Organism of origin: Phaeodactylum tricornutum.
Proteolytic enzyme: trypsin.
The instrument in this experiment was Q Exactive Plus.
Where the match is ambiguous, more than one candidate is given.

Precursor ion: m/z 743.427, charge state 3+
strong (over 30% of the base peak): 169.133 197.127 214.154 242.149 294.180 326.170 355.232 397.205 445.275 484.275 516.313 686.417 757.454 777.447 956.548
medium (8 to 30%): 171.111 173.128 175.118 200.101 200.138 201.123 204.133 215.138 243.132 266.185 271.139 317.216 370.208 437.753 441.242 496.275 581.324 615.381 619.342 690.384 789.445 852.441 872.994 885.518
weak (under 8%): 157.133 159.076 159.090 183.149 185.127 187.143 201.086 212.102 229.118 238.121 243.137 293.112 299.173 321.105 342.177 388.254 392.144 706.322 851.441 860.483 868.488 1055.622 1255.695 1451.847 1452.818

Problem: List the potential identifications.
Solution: [+57.0215]-IALEPPVPVEAVAQAAVAGALGK, probability 90%

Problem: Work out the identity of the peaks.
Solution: 157.133 (internal AL-28), 169.133 (internal PV-28), 171.111 (b1), 185.127 (internal AL), 197.127 (internal PV), 200.101 (internal AQ), 201.086 (internal EA), 201.123 (internal VE-28), 204.133 (y2), 214.154 (a2), 215.138 (internal LE-28), 229.118 (internal VE), 242.149 (b2), 243.132 (internal LE), 271.139 (internal AQA), 294.180 (internal PPV), 299.173 (internal VAQ), 317.216 (y3), 326.170 (internal PVE), 342.177 (internal AQAA), 355.232 (b3), 370.208 (internal AVAQ), 388.254 (y4), 397.205 (internal PVEA), 445.275 (y5), 484.275 (b4), 496.275 (internal PVEAV), 516.313 (y6), 581.324 (b5), 615.381 (y7), 619.342 (y14-18^2), 686.417 (y8), 757.454 (y9), 777.447 (b7), 868.488 (y10-17), 872.994 (y19^2), 885.518 (y10), 956.548 (y11), 1055.622 (y12), 1255.695 (y14)

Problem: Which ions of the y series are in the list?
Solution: y2, y3, y4, y5, y6, y7, y8, y9, y10, y11, y12, y14 and y19.

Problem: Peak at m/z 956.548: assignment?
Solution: Peak m/z 956.548 -> y11: the last 11 residues (AQAAVAGALGK), charge 1+.

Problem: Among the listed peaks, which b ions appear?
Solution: b1, b2, b3, b4, b5 and b7.